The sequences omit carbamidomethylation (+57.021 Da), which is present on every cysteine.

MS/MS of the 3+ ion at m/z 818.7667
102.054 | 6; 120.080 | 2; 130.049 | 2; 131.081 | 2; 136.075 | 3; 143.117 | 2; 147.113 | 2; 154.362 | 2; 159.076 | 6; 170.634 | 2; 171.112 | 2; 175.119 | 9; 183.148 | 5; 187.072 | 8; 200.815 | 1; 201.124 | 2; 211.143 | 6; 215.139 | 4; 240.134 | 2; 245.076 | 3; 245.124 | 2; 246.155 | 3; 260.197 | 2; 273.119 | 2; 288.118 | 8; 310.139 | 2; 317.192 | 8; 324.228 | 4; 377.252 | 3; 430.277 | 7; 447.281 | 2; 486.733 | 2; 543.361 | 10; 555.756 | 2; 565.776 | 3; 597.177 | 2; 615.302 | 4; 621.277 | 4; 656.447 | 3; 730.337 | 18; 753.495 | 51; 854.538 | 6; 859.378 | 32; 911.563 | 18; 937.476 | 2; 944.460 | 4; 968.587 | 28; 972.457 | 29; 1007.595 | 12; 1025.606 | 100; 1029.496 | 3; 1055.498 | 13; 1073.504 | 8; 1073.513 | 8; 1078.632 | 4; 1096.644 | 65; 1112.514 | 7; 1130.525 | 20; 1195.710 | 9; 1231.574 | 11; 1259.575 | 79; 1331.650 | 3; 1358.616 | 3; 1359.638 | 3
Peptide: SREELDELTGEVAGGGTPLLIAAR - 0.99
PTMs: none; Chemical formula: C104H176N30O38; Precursor error: +0.9 ppm; Intensity explained: 93%; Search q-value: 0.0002; Observed mass: 2453.278 Da; Residues the ladder does not order: S1-L5
Fragment ions:
102.054 | 6 [immonium E]; 120.080 | 2 [unassigned]; 130.049 | 2 [unassigned]; 131.081 | 2 [internal-TG-28]; 136.075 | 3 [unassigned]; 143.117 | 2 [internal-VA-28]; 147.113 | 2 [unassigned]; 154.362 | 2 [unassigned]; 159.076 | 6 [internal-TG]; 170.634 | 2 [unassigned]; 171.112 | 2 [internal-VA]; 175.119 | 9 [y1]; 183.148 | 5 [internal-PL-28]; 187.072 | 8 [internal-GE]; 200.815 | 1 [unassigned]; 201.124 | 2 [unassigned]; 211.143 | 6 [internal-PL]; 215.139 | 4 [internal-LT]; 240.134 | 2 [unassigned]; 245.076 | 3 [internal-DE]; 245.124 | 2 [unassigned]; 246.155 | 3 [y2]; 260.197 | 2 [unassigned]; 273.119 | 2 [internal-GGGT]; 288.118 | 8 [internal-TGE]; 310.139 | 2 [unassigned]; 317.192 | 8 [y3]; 324.228 | 4 [internal-PLL]; 377.252 | 3 [y7^2]; 430.277 | 7 [y4]; 447.281 | 2 [y9-18^2]; 486.733 | 2 [b8^2]; 543.361 | 10 [y5]; 555.756 | 2 [unassigned]; 565.776 | 3 [b10^2]; 597.177 | 2 [unassigned]; 615.302 | 4 [b5]; 621.277 | 4 [b11-18^2]; 656.447 | 3 [y6]; 730.337 | 18 [b6]; 753.495 | 51 [y7]; 854.538 | 6 [y8]; 859.378 | 32 [b7]; 911.563 | 18 [y9]; 937.476 | 2 [unassigned]; 944.460 | 4 [a8]; 968.587 | 28 [y10]; 972.457 | 29 [b8]; 1007.595 | 12 [y11-18]; 1025.606 | 100 [y11]; 1029.496 | 3 [unassigned]; 1055.498 | 13 [b9-18]; 1073.504 | 8 [unassigned]; 1073.513 | 8 [b9]; 1078.632 | 4 [y12-18]; 1096.644 | 65 [y12]; 1112.514 | 7 [b10-18]; 1130.525 | 20 [b10]; 1195.710 | 9 [y13]; 1231.574 | 11 [a11]; 1259.575 | 79 [b11]; 1331.650 | 3 [unassigned]; 1358.616 | 3 [unassigned]; 1359.638 | 3 [unassigned]

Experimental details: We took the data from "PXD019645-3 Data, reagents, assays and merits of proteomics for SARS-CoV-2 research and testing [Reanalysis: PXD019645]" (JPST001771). Conditions of this sample: material: cells. Protease used: trypsin. These spectra were measured on Orbitrap Fusion Lumos.